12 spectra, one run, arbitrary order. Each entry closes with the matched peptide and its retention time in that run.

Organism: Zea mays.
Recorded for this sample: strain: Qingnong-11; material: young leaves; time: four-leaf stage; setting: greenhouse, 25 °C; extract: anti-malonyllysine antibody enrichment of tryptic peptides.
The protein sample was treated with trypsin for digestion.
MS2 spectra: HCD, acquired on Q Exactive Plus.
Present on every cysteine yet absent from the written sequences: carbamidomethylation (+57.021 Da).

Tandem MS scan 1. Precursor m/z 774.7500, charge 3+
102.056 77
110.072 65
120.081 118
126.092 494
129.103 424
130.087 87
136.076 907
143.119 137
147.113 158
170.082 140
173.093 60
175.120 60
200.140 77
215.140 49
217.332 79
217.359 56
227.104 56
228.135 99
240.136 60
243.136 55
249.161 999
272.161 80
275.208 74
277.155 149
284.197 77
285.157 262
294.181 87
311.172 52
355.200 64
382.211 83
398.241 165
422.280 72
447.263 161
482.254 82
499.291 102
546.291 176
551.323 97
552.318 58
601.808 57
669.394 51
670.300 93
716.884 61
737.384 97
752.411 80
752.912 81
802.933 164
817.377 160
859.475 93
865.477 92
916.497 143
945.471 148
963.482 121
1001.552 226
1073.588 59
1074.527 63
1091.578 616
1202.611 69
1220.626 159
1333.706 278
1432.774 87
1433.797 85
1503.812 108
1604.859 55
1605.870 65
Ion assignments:
- 147.113: y1 +K
- 275.208: y2 +K
- 422.280: y3 +F
- 551.323: y4 +E
- 737.384: y6 +AD
- 865.477: y7 +K
- 1091.578: y9 +PE
- 546.291: y9^2+
- 1220.626: y10 +E
- 1333.706: y11 +L
- 1432.774: y12 +V
- 716.884: y12^2+
- 1503.812: y13 +A
- 752.411: y13^2+
- 1604.859: y14 +T
- 802.933: y14^2+
- 859.475: y15^2+ +L
- 916.497: y16^2+ +N
- 277.155: b2 +YI
- 129.103: y1-18
- 130.087: y1-17
- 1202.611: y10-18
- 601.808: y10-18^2+
- 249.161: a2
- 173.093: internal TA
- 200.140: internal KA
- 215.140: internal LT
- 227.104: internal EP
- 228.135: internal NL
- 243.136: internal LE
- 272.161: internal TAV
- 284.197: internal AVL
- 355.200: internal PEK
- 670.300: internal PEKADE
- 102.056: imm(E)
- 120.081: imm(F)
- 136.076: imm(Y)
- 552.318: y4 iso1
- 752.912: y13^2+ iso1
- 1433.797: y12 iso1
- 1605.870: y14 iso1
Possible identities: {"YIK[Malonyl]NLTAVLEPEKADEFKK": "near certain"}
RT: 27.8 min

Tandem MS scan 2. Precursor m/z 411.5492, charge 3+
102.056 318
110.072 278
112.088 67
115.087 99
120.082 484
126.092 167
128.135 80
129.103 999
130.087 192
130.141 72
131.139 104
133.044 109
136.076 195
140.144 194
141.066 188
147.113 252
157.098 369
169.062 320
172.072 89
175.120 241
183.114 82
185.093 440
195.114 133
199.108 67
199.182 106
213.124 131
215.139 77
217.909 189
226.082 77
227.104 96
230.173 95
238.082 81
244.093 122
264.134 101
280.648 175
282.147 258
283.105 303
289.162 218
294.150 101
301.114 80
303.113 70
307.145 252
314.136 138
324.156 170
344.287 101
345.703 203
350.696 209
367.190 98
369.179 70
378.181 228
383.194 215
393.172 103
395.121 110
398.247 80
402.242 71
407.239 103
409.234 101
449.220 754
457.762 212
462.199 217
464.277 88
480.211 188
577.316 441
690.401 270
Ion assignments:
- 147.113: y1 +K
- 307.145: y2 +C
- 378.181: y3 +A
- 449.220: y4 +A
- 577.316: y5 +K
- 289.162: y5^2+
- 690.401: y6 +I
- 345.703: y6^2+
- 402.242: y7^2+ +I
- 301.114: b3 +EGN
- 129.103: y1-18
- 130.087: y1-17
- 280.648: y5-17^2+
- 457.762: y8-18^2+
- 169.062: b2-18
- 283.105: b3-18
- 102.056: a1
- 303.113: internal AAC
- 133.044: imm(C(cam))
Possible identities: {"EGNEIIKAACK": "near certain"}
RT: 9.3 min

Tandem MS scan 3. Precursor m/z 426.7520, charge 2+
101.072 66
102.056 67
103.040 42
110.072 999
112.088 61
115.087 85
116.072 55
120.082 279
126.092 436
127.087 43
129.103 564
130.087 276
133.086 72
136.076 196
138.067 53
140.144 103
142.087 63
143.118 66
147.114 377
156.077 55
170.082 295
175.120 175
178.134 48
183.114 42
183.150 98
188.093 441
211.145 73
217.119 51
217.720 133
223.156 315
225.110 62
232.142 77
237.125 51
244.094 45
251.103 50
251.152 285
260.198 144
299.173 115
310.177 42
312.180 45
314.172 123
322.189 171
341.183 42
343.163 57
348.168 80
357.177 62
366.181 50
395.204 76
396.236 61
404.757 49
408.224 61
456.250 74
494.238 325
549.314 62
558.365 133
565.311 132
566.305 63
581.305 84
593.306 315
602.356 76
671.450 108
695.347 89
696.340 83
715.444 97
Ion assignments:
- 147.114: y1 +K
- 260.198: y2 +I
- 602.356: y5 +DQV
- 715.444: y6 +L
- 251.152: b2 +HL
- 366.181: b3 +D
- 494.238: b4 +Q
- 593.306: b5 +V
- 129.103: y1-18
- 130.087: y1-17
- 348.168: b3-18
- 223.156: a2
- 565.311: a5
- 343.163: internal DQV
- 357.177: internal LDQ
- 456.250: internal LDQV
- 101.072: imm(Q)
- 110.072: imm(H)
- 566.305: a5 iso1
Possible identities: {"HLDQVIK": "near certain"}
RT: 8.1 min

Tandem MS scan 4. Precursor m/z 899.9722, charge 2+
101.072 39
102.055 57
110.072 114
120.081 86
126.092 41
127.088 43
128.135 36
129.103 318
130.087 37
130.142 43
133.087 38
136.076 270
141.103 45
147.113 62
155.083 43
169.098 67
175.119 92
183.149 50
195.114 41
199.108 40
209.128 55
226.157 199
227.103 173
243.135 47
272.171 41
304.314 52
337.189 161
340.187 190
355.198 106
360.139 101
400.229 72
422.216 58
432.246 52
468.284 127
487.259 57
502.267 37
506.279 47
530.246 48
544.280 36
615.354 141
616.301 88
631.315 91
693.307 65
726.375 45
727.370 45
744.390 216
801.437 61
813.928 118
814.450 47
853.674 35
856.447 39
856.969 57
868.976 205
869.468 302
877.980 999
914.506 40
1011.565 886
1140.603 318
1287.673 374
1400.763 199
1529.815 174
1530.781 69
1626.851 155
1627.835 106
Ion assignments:
- 175.119: y1 +R
- 272.171: y2 +P
- 487.259: y4 +QS
- 544.280: y5 +G
- 631.315: y6 +S
- 226.157: b2 +KP
- 355.198: b3 +E
- 468.284: b4 +L
- 615.354: b5 +F
- 744.390: b6 +E
- 209.128: b2-17
- 337.189: b3-18
- 726.375: b6-18
- 727.370: b6-17
- 101.072: imm(Q)
- 102.055: imm(E)
- 120.081: imm(F)
Possible identities: {"KPELFEPLK[Malonyl]SGQSPR": "near certain"}
RT: 22.3 min

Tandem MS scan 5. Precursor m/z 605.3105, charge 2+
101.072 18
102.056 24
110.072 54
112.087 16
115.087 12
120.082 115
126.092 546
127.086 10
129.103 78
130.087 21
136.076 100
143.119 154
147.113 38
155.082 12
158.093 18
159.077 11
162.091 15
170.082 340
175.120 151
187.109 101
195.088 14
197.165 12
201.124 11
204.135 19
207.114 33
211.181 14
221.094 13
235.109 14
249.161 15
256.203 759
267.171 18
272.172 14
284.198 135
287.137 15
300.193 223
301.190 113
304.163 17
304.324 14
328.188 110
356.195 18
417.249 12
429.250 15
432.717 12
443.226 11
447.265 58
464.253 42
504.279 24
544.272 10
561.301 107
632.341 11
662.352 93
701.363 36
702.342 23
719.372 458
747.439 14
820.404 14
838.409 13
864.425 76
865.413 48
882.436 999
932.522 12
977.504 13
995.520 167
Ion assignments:
- 175.120: y1 +R
- 304.163: y2 +E
- 417.249: y3 +L
- 504.279: y4 +S
- 561.301: y5 +G
- 662.352: y6 +T
- 719.372: y7 +G
- 882.436: y8 +Y
- 995.520: y9 +L
- 328.188: b2 +K[Malonyl]L
- 158.093: y1-17
- 287.137: y2-17
- 544.272: y5-17
- 701.363: y7-18
- 702.342: y7-17
- 864.425: y8-18
- 865.413: y8-17
- 432.717: y8-18^2+
- 977.504: y9-18
- 187.109: a1
- 300.193: a2
- 159.077: internal GT
- 201.124: internal SL
- 221.094: internal YG
- 102.056: imm(E)
- 112.087: imm(R-17)
- 136.076: imm(Y)
Possible identities: {"K[Malonyl]LYGTGSLER": "near certain"}
RT: 15.3 min

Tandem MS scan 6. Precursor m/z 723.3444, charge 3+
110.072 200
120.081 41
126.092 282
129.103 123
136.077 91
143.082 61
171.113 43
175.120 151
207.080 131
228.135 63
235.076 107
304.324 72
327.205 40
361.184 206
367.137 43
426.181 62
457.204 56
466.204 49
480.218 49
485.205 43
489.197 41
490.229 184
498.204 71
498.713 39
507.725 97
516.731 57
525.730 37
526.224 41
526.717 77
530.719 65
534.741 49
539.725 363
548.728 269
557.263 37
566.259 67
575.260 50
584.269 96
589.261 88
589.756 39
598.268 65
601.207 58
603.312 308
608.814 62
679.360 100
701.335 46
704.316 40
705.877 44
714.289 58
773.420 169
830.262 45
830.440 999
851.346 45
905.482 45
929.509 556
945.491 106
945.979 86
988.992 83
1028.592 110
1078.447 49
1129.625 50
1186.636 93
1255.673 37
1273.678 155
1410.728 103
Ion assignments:
- 175.120: y1 +R
- 361.184: y3 +GE
- 490.229: y4 +E
- 603.312: y5 +L
- 235.076: b2 +M[Oxidation]S
- 601.207: b6
- 714.289: b7 +I
- 851.346: b8 +H
- 426.181: b8^2+
- 498.204: b10^2+ +SG
- 548.728: b11^2+ +T
- 598.268: b12^2+ +V
- 489.197: b10-18^2+
- 1078.447: b11-18
- 539.725: b11-18^2+
- 589.261: b12-18^2+
- 207.080: a2
- 367.137: internal GGDH
- 110.072: imm(H)
- 498.713: b10^2+ iso1
- 589.756: b12-18^2+ iso1
Possible identities: {"M[Oxidation]SGGDHIHSGTVVGK[Malonyl]LEGER": "near certain"}
RT: 16.2 min

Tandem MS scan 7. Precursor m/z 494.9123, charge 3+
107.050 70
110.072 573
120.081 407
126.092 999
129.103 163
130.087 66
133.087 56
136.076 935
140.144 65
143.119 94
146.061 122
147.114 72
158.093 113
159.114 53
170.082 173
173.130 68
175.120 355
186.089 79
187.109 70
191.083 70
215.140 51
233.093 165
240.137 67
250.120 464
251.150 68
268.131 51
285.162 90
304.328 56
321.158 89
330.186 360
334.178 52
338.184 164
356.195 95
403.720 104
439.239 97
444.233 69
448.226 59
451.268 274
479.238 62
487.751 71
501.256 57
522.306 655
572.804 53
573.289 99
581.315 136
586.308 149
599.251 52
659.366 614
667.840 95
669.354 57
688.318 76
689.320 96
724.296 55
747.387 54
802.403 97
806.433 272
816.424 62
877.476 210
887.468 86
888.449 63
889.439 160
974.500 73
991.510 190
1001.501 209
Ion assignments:
- 175.120: y1 +R
- 338.184: y2 +Y
- 451.268: y3 +L
- 522.306: y4 +A
- 659.366: y5 +H
- 330.186: y5^2+
- 806.433: y6 +F
- 403.720: y6^2+
- 877.476: y7 +A
- 439.239: y7^2+
- 991.510: y8 +N
- 158.093: y1-17
- 321.158: y2-17
- 487.751: y8-17^2+
- 250.120: a2
- 186.089: internal NA
- 110.072: imm(H)
- 120.081: imm(F)
- 136.076: imm(Y)
Possible identities: {"NYK[Malonyl]NAFHALYR": "near certain"}
RT: 22.1 min

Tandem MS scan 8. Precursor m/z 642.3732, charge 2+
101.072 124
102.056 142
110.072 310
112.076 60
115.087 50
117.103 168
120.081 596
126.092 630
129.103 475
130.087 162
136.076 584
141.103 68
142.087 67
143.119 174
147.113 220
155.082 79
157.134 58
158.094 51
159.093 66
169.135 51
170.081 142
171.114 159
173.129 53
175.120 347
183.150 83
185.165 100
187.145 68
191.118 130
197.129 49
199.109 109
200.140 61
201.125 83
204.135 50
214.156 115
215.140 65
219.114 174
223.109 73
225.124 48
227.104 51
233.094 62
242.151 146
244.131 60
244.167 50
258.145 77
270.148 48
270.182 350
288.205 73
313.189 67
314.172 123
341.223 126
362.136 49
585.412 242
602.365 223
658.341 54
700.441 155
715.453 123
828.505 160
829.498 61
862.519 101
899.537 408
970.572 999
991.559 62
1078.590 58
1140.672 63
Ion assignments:
- 175.120: y1 +R
- 288.205: y2 +L
- 585.412: y5 +ALL
- 700.441: y6 +D
- 828.505: y7 +Q
- 899.537: y8 +A
- 970.572: y9 +A
- 314.172: b2 +VK[Malonyl]
- 158.094: y1-17
- 101.072: imm(Q)
- 829.498: y7 iso1
Possible identities: {"VK[Malonyl]AAQDALLLR": "near certain"}
RT: 24.2 min

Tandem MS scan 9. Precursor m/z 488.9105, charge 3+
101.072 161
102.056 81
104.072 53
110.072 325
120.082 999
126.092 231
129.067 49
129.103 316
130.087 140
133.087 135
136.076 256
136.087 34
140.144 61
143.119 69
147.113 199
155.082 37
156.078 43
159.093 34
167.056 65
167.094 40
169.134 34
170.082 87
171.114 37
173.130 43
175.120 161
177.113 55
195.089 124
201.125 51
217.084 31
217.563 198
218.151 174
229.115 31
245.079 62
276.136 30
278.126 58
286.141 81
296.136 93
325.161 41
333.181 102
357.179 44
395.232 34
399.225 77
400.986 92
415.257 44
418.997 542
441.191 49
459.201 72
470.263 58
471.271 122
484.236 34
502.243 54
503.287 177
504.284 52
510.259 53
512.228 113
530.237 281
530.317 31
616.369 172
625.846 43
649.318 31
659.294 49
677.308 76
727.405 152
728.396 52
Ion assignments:
- 147.113: y1 +K
- 218.151: y2 +A
- 333.181: y3 +D
- 167.094: y3^2+
- 195.089: b2 +GH
- 296.136: b3 +T
- 459.201: b4 +Y
- 530.237: b5 +A
- 677.308: b6 +F
- 129.103: y1-18
- 130.087: y1-17
- 201.125: y2-17
- 278.126: b3-18
- 441.191: b4-18
- 512.228: b5-18
- 659.294: b6-18
- 502.243: a5
- 649.318: a6
- 276.136: internal FQ
- 101.072: imm(Q)
- 110.072: imm(H)
- 120.082: imm(F)
- 136.076: imm(Y)
Possible identities: {"GHTYAFQLK[Malonyl]DAK": "near certain"}
RT: 17.6 min

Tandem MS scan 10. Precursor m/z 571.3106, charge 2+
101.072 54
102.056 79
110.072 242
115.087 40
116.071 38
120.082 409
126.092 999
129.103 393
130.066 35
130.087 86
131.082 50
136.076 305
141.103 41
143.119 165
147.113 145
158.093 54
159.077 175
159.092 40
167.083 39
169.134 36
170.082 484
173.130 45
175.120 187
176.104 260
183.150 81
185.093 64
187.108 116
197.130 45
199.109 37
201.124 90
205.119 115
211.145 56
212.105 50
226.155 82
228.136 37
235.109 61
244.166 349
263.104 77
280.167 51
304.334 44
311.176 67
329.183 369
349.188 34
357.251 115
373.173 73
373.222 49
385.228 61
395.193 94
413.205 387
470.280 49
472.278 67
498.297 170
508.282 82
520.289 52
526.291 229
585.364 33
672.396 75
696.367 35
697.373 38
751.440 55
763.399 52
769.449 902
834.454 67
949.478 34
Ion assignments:
- 147.113: y1 +K
- 244.166: y2 +P
- 357.251: y3 +L
- 472.278: y4 +D
- 585.364: y5 +L
- 672.396: y6 +S
- 769.449: y7 +P
- 385.228: y7^2+
- 159.077: b2 +TG
- 373.173: b3 +K[Malonyl]
- 129.103: y1-18
- 130.087: y1-17
- 226.155: y2-18
- 751.440: y7-18
- 131.082: a2
- 413.205: internal PSLD
- 526.291: internal PSLDL
Possible identities: {"TGK[Malonyl]PSLDLPK": "near certain"}
RT: 20.3 min

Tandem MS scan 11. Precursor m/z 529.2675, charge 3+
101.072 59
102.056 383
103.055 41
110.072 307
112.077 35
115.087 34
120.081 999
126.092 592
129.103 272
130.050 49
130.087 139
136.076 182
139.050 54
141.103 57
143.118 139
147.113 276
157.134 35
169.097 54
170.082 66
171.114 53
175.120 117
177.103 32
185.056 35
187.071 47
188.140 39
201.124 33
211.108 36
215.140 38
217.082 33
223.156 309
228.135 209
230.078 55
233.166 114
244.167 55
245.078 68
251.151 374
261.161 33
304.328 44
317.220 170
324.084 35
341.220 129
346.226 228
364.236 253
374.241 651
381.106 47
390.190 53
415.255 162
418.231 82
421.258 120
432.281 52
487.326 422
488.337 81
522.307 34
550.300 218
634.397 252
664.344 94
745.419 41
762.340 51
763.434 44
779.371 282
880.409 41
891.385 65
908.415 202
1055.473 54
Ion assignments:
- 147.113: y1 +K
- 418.231: y3 +GK[Malonyl]
- 251.151: b2 +HI
- 364.236: b3 +I
- 421.258: b4 +G
- 550.300: b5 +E
- 664.344: b6 +N
- 779.371: b7 +D
- 390.190: b7^2+
- 908.415: b8 +E
- 129.103: y1-18
- 130.087: y1-17
- 346.226: b3-18
- 762.340: b7-17
- 891.385: b8-17
- 223.156: a2
- 522.307: a5
- 880.409: a8
- 143.118: internal IG-28
- 171.114: internal IG
- 187.071: internal GE
- 217.082: internal DE-28
- 230.078: internal ND
- 233.166: internal FI-28
- 245.078: internal DE
- 261.161: internal FI
- 102.056: imm(E)
- 110.072: imm(H)
- 120.081: imm(F)
Possible identities: {"HIIGENDEFIGK[Malonyl]K": "near certain"}
RT: 18.0 min

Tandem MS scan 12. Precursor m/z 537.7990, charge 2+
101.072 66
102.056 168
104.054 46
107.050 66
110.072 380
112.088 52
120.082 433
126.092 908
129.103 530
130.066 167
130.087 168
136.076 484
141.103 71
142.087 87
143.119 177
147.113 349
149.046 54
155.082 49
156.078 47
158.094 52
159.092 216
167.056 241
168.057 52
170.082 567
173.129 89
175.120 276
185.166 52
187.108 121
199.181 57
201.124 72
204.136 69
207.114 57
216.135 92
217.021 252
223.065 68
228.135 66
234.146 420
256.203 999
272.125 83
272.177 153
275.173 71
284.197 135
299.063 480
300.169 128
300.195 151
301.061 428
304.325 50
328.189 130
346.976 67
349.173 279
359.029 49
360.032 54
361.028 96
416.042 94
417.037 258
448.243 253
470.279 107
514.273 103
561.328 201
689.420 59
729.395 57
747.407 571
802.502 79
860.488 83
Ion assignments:
- 147.113: y1 +K
- 234.146: y2 +S
- 349.173: y3 +D
- 448.243: y4 +V
- 561.328: y5 +L
- 747.407: y6 +W
- 860.488: y7 +I
- 328.189: b2 +K[Malonyl]I
- 514.273: b3 +W
- 129.103: y1-18
- 130.087: y1-17
- 216.135: y2-18
- 729.395: y6-18
- 187.108: a1
- 300.195: a2
- 159.092: imm(W)
Possible identities: {"K[Malonyl]IWLVDSK": "near certain"}
RT: 24.2 min